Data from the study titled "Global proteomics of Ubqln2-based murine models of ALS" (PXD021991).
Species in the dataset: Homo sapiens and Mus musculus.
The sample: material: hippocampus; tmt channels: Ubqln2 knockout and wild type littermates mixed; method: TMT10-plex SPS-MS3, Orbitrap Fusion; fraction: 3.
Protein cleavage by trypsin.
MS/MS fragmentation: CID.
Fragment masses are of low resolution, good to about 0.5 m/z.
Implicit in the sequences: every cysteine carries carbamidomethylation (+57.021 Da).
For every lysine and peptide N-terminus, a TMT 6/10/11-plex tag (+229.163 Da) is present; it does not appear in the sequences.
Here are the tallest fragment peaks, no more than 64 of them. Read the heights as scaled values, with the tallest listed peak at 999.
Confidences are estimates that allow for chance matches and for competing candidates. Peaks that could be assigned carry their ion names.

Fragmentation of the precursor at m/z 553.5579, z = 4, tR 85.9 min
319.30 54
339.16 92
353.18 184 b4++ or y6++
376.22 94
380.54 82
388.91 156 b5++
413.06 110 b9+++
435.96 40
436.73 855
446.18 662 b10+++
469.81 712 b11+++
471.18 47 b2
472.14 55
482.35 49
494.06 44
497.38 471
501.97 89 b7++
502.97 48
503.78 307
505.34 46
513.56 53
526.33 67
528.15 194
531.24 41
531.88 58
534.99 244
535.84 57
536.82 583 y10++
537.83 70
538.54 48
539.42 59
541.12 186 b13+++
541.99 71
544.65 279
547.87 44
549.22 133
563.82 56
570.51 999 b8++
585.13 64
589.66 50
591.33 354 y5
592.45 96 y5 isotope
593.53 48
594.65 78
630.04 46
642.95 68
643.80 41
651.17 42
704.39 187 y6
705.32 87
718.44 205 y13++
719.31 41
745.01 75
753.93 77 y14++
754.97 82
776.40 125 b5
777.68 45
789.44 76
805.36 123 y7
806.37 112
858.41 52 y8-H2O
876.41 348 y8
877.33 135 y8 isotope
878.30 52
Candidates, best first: {"QLPHAPEHPVATLSTVER": "99%"}
Elemental formula: C95[13C]4H160N27[15N]O29
Measured neutral mass: 2210.202 Da